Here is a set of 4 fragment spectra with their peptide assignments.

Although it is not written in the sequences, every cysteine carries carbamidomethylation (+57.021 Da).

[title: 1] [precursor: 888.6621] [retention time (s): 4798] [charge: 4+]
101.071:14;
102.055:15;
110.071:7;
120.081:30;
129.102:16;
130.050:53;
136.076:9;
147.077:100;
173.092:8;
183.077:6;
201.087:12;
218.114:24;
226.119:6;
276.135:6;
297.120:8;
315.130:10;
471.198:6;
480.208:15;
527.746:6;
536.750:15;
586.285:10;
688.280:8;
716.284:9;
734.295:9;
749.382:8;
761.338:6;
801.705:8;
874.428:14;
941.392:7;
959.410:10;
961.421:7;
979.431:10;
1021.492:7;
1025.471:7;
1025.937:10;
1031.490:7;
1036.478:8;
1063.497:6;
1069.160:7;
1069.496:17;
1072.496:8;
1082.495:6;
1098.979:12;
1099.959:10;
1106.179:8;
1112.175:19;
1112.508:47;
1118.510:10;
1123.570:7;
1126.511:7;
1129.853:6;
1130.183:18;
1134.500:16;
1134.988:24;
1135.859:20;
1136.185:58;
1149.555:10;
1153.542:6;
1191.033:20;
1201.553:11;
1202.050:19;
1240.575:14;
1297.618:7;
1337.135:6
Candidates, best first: {"EANMKCPQIVIAFYEERLTWHSCPEDEAQ": "fairly high"}
Mass error: +6.7 ppm; Share of listed intensity explained: 71%; Backbone bonds with an ion: 12 of 28; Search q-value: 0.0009; Protein match: Chromobox protein homolog 3 (CBX3, Q13185); Residues: 155-183; Species: Homo sapiens; Measured neutral mass: 3550.619 Da
Annotation:
* 101.071 = imm. Q
* 102.055 = a1
* 110.071 = imm. H
* 120.081 = imm. F
* 130.050 = y1-NH3
* 136.076 = imm. Y
* 147.077 = y1
* 173.092 = a2
* 183.077 = b2-H2O
* 201.087 = b2
* 218.114 = y2
* 226.119 = internal PQ
* 297.120 = b3-H2O
* 315.130 = b3
* 471.198 = b8-H2O^2+
* 480.208 = b8^2+
* 527.746 = b9-H2O^2+
* 536.750 = b9^2+
* 586.285 = b10^2+
* 688.280 = y6
* 716.284 = b6-H2O
* 734.295 = b6
* 941.392 = b8-H2O
* 959.410 = b8
* 1031.490 = b17-H2O^2+
* 1069.160 = b26^3+
* 1069.496 = b26^3+ iso1
* 1072.496 = b9
* 1098.979 = y17^2+
* 1112.175 = b27^3+
* 1112.508 = b27^3+ iso1
* 1134.500 = y18^2+
* 1135.859 = b28^3+
* 1136.185 = b28^3+ iso1
* 1153.542 = b10-H2O
* 1191.033 = y19^2+
* 1240.575 = y20^2+

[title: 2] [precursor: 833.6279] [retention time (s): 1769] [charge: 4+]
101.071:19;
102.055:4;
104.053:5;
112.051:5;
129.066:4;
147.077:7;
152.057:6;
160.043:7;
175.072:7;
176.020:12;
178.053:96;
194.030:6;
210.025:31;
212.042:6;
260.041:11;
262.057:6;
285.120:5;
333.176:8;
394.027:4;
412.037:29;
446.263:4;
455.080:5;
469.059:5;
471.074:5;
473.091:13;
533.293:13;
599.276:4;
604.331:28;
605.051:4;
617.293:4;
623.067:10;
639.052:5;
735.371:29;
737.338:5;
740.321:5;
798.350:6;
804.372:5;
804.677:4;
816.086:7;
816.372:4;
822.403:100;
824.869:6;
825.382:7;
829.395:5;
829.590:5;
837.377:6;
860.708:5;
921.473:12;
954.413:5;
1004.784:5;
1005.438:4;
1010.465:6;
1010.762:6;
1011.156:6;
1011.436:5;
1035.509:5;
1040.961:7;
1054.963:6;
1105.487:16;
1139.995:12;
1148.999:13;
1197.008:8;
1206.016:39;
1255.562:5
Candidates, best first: {"SSQGGSLPSEEKGHPQEESEESNVSMASLGEK": "fairly high"}
Mass error: +0.9 ppm; Share of listed intensity explained: 50%; Backbone bonds with an ion: 13 of 31; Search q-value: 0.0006; Protein match: Secretogranin-1 (CHGB, P05060); Residues: 293-324; Species: Homo sapiens; Measured neutral mass: 3330.482 Da
Annotation:
* 101.071 = imm. Q
* 102.055 = imm. E
* 104.053 = imm. M
* 147.077 = a2
* 175.072 = b2
* 285.120 = b3-H2O
* 333.176 = y3
* 446.263 = y4
* 533.293 = y5
* 599.276 = b7-H2O
* 604.331 = y6
* 617.293 = b7
* 735.371 = y7
* 822.403 = y8
* 837.377 = b24^3+
* 921.473 = y9
* 1010.465 = y29^3+
* 1035.509 = y10
* 1040.961 = b20^2+
* 1105.487 = b21^2+
* 1139.995 = b22-H2O^2+
* 1148.999 = b22^2+
* 1197.008 = b23-H2O^2+
* 1206.016 = b23^2+
* 1255.562 = b24^2+

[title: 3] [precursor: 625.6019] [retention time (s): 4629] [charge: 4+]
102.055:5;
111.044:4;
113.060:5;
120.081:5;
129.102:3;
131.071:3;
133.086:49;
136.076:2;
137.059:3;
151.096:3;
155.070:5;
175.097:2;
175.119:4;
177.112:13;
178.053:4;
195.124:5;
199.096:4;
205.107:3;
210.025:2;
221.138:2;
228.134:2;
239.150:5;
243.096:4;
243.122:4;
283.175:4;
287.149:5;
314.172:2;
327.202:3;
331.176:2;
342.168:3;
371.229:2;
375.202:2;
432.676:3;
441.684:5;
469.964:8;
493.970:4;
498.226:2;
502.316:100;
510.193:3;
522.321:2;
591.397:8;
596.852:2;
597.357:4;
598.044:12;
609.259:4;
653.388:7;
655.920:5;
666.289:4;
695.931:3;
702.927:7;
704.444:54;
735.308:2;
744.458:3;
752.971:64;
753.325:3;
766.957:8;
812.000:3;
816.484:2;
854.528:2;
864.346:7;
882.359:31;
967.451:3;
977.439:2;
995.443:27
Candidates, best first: {"AADHDVGSELPPEGVLGALLRVKR": "fairly high"}
Mass error: +7.2 ppm; Share of listed intensity explained: 63%; Backbone bonds with an ion: 9 of 23; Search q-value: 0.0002; Protein match: ProSAAS (PCSK1N, Q9UHG2); Residues: 221-244; Species: Homo sapiens; Measured neutral mass: 2498.378 Da
Annotation:
* 102.055 = imm. E
* 175.119 = y1
* 327.202 = internal GVLG
* 432.676 = b9-H2O^2+
* 441.684 = b9^2+
* 469.964 = y13^3+
* 498.226 = b10^2+
* 502.316 = y14^3+
* 510.193 = b5
* 591.397 = y11^2+
* 609.259 = b6
* 655.920 = y12^2+
* 666.289 = b7
* 695.931 = y13-NH3^2+
* 704.444 = y13^2+
* 735.308 = b8-H2O
* 744.458 = y14-NH3^2+
* 752.971 = y14^2+
* 864.346 = b9-H2O
* 882.359 = b9
* 967.451 = a10
* 977.439 = b10-H2O
* 995.443 = b10

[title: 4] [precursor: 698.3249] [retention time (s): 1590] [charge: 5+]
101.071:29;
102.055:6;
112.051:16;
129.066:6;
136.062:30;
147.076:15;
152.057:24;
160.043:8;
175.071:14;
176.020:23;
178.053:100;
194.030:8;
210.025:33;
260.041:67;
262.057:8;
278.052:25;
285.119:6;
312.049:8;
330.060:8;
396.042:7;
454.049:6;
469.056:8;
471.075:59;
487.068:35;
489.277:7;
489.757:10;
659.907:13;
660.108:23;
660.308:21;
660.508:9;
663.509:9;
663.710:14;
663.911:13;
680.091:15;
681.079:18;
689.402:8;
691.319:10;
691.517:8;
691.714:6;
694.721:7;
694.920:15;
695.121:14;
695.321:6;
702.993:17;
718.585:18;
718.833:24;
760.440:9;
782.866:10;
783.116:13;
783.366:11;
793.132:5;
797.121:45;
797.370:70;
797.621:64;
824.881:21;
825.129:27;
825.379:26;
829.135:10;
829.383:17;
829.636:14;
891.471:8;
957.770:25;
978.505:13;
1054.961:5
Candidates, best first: {"SSQGGSLPSEEKGHPQEESEESNVSMASLGEKR": "fairly high"}
Mass error: +2.2 ppm; Share of listed intensity explained: 22%; Backbone bonds with an ion: 8 of 32; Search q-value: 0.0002; Protein match: Secretogranin-1 (CHGB, P05060); Residues: 293-325; Species: Homo sapiens; Measured neutral mass: 3486.588 Da
Annotation:
* 101.071 = imm. Q
* 102.055 = imm. E
* 147.076 = a2
* 175.071 = b2
* 285.119 = b3-H2O
* 489.277 = y4
* 489.757 = y9^2+
* 663.509 = y31^5+
* 663.710 = y31^5+ iso1
* 663.911 = y31^5+ iso2
* 689.402 = y6
* 691.319 = b14^2+
* 694.721 = parent-H2O^5+
* 694.920 = parent-NH3^5+
* 695.121 = parent-NH3^5+ iso1
* 695.321 = parent-NH3^5+ iso2
* 702.993 = y19^3+
* 760.440 = y7
* 783.366 = b9-H2O
* 891.471 = y8
* 957.770 = y26^3+
* 978.505 = y9

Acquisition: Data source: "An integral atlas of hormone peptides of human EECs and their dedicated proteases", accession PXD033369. Taxon: Homo sapiens. Human ileum-derived organoids with doxycycline-inducible NEUROG3 were differentiated into enteroendocrine cells to study prohormone processing. CRISPR-Cas9 knockouts of hormone-processing proteases (PCSK1, PCSK2, PCSK1/PCSK2, CPE, CPB1 and others) were compared with parental and wild-type sibling clones by peptidomics of intracellular lysates and stimulated secretomes, in technical triplicates. The protease here was trypsin. Instrument | Orbitrap Exploris 480.